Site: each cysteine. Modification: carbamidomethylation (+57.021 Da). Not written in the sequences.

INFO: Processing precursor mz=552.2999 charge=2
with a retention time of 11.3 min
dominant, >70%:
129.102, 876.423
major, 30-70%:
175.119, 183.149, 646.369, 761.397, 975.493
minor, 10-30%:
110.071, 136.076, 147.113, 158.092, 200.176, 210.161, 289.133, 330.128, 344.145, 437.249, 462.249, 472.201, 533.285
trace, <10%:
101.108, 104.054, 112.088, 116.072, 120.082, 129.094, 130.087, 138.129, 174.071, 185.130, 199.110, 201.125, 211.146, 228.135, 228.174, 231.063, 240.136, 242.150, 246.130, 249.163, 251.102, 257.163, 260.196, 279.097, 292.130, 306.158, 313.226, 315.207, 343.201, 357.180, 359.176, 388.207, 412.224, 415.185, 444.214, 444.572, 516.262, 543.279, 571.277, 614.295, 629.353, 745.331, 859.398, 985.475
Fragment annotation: 876.423 y8, 646.369 y6, 175.119 y1, 975.493 y9, 761.397 y7, 289.133 y2-NH3, 533.285 y5, 462.249 y4, 330.128 internal VDD, 344.145 internal DDL, 210.161 b2-H2O, 158.092 y1-NH3, 200.176 a2, 228.135 internal AGV, 306.158 y2, 242.150 internal LAG, 101.108 a1, 343.201 b3, 516.262 y5-NH3, 211.146 b2-NH3, 415.185 internal DDLA, 104.054 Imm-M, 859.398 y8-NH3, 112.088 Imm-R-NH3, 185.130 internal LA, 359.176 internal AGVM
Interpretation: KVDDLAGVMR
Confidence: very strong
Also possible: none
Modifications: none
Chemical formula: C46H82N14O15S
Explained intensity: 57%
Backbone bonds with an ion: 8 of 9

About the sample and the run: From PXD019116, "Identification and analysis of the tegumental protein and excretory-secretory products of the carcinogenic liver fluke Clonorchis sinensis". Species in the dataset: Rattus norvegicus and Clonorchis sinensis. Proteins in urea lysis buffer were acetone precipitated, reduced, alkylated and trypsin digested, then desalted on Strata X SPE. NanoLC (EASY-nLC 1000, C18) coupled to an LTQ Orbitrap Elite, data-dependent top-20 HCD. The sample: time: adult stage. The peptides come from proteins digested with trypsin. Run on LTQ Orbitrap Elite.